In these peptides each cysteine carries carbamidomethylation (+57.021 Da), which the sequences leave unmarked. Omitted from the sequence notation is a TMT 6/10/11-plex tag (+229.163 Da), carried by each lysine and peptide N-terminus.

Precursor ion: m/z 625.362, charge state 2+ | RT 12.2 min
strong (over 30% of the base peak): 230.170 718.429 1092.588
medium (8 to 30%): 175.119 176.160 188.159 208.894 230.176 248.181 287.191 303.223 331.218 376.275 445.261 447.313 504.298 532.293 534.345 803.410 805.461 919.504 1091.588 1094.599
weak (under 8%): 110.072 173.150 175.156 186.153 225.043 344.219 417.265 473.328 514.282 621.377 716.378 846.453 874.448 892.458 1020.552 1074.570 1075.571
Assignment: TNSPSSAK [0.99]
PTMs: only the fixed ones; Intensity explained: 62%; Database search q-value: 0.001; Taxon: Homo sapiens; Precursor neutral mass: 1248.709 Da; Residues the ladder does not order: none
Fragment annotation: 230.170 (cleaved tag) | 303.223 (a1) | 331.218 (b1) | 376.275 (y1) | 417.265 (a2) | 445.261 (b2) | 447.313 (y2) | 504.298 (a3) | 514.282 (b3-H2O) | 532.293 (b3) | 534.345 (y3) | 621.377 (y4) | 716.378 (b5) | 718.429 (y5) | 803.410 (b6) | 805.461 (y6) | 846.453 (a7) | 874.448 (b7) | 919.504 (y7)

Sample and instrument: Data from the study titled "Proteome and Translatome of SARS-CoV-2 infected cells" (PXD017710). The sample originates from Homo sapiens. Experimental condition: run type: fraction series; material: cells; fraction: 4. Peptides were produced with trypsin as the protease. MS/MS on Q Exactive HF, fragmentation by HCD.